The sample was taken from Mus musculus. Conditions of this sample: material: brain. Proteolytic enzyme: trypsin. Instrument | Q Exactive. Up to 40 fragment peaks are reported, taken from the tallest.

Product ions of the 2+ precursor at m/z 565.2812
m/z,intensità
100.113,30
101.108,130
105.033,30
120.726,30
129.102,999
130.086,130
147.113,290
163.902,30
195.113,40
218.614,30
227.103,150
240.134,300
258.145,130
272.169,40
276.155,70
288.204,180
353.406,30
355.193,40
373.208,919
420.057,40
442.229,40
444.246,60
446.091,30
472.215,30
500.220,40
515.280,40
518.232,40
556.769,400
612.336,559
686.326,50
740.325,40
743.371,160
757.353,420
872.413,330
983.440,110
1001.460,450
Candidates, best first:
#1 KEEMPAAPEK (99%)
Molecular formula: C48H80N12O17S
Error: -0.6 ppm
Cleavages seen: 9 of 9
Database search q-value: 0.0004
Source protein: Neurofilament heavy polypeptide (Nefh, P19246)
Location: 1011-1020
Organism: Mus musculus
Neutral mass: 1128.548 Da
Residues whose order the peaks leave open: none
Peak identities: y1-H2O (129.102); y3 (373.208); y6 (612.336); y9 (1001.460); b7 (757.353); precursor-NH3++ (556.769); y8 (872.413); b2-H2O (240.134); y1 (147.113); y7 (743.371); int PE (227.103); a1 (101.108); y1-NH3 (130.086); b2 (258.145); b9 (983.440); y2 (276.155); y4 (444.246); b6 (686.326); y3-H2O (355.193); b4-H2O (500.220); y5 (515.280); b4 (518.232); b7-NH3 (740.325)